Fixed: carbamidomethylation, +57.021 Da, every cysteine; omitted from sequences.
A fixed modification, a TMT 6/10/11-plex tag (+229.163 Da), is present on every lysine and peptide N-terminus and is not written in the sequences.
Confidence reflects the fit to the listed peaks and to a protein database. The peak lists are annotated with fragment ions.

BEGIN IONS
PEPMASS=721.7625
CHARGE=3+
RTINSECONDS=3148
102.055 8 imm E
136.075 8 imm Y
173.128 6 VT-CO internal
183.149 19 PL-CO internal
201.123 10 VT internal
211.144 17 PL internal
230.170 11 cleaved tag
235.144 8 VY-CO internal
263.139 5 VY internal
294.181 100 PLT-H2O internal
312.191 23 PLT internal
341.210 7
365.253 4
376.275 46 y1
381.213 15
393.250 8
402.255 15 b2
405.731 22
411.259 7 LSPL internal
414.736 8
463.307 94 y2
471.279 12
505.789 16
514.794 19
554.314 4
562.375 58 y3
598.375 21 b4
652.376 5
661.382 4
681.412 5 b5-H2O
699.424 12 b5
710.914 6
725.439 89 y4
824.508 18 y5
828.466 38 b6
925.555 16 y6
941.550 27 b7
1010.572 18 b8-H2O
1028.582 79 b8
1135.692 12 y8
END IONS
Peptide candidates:
- TAPVTELSPLTVYVSK, probability 99%
Chemical formula: C94[13C]8H169N19[15N]2O29
Calculated mass: 2162.2604 Da
Precursor error: +2.4 ppm
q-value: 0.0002
Observed mass: 2162.266 Da

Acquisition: The sample comes from Oceanidesulfovibrio marinus. Proteins were proteolysed with trypsin. Fragmentation by HCD; spectra measured on Q Exactive Plus.